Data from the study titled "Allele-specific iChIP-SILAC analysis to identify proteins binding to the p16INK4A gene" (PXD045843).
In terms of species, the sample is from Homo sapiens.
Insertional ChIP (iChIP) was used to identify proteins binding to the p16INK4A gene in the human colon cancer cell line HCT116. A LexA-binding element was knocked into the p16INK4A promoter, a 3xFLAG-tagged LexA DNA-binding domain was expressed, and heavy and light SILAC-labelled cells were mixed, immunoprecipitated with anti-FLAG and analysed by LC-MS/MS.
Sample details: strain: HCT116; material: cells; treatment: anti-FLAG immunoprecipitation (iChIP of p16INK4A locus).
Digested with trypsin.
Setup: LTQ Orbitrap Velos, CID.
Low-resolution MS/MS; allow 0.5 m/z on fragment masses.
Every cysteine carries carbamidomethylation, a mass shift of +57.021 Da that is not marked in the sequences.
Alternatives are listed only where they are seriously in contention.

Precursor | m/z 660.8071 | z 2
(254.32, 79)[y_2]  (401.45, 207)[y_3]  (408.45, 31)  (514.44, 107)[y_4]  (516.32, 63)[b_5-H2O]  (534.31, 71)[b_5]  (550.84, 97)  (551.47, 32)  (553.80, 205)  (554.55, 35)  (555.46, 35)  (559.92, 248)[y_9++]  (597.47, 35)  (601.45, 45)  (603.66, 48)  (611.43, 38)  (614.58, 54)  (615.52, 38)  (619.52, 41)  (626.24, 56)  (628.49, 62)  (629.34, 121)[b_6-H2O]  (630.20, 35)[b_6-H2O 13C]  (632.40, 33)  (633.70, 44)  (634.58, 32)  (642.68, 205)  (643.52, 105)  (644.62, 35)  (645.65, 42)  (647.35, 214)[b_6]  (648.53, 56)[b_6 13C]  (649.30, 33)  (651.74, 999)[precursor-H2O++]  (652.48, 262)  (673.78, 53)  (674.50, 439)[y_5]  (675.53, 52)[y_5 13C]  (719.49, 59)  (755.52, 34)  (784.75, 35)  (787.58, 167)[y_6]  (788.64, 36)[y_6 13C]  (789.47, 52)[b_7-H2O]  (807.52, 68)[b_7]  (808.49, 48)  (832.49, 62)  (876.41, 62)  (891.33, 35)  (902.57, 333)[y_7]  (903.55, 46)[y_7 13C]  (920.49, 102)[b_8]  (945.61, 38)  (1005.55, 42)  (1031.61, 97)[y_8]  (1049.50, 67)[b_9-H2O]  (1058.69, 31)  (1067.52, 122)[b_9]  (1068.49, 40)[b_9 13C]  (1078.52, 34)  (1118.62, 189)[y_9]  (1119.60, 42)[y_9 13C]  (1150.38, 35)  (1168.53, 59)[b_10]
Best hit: SDSEDICLFTK[Label:13C(6)]
Probability: 99%
PTMs: a heavy SILAC label on K11 | Error: -1.1 ppm | From protein: Ribosomal L1 domain-containing protein 1 (RSL1D1, O76021) | Observed mass: 1319.600 Da | Order not fixed by the main ion series: S1-D2